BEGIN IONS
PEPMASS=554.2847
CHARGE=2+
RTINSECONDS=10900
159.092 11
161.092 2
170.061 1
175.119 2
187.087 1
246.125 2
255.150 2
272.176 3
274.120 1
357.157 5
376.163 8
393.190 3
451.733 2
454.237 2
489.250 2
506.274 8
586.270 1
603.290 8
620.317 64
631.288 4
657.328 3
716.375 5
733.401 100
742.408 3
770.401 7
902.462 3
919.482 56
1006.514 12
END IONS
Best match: TSWLNLW(+31.99)R [90%]
Mods: dioxidation on W7 | Chemical formula: C51H74N14O14 | Error: +3.6 ppm | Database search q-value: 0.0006 | From protein: Dense granule protein GRA12 (BN1205_082410, B9QDT9) | Protein positions: 130-137 | Residues the ladder does not order: none
Annotation:
733.401 → y5+
620.317 → y4+
919.482 → y6+
1006.514 → y7+
159.092 → immonium W
376.163 → y2-NH3+
506.274 → y3+
603.290 → y4-NH3+
716.375 → y5-NH3+
357.157 → b3-H2O+
902.462 → y6-NH3+
393.190 → y2+
451.733 → y6-NH3++
489.250 → y3-NH3+
175.119 → y1+
161.092 → a2+
246.125 → int(SW-CO)
274.120 → int(SW)

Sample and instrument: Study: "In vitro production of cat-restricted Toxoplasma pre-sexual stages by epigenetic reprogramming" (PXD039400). Species listed for the study: Homo sapiens and Toxoplasma gondii RH. The sample: strain: RH AP2XII-1 mAID / AP2XI-2 mAID; material: infected human foreskin fibroblast cells; genotype: AP2XII-1 and AP2XI-2 conditional double knockdown (auxin-inducible degron); treatment: indole-3-acetic acid (AP2 depletion); time: 48 h; medium: DMEM with 10% fetal bovine serum. The protein sample was treated with trypsin for digestion. Instrument = Q Exactive HF.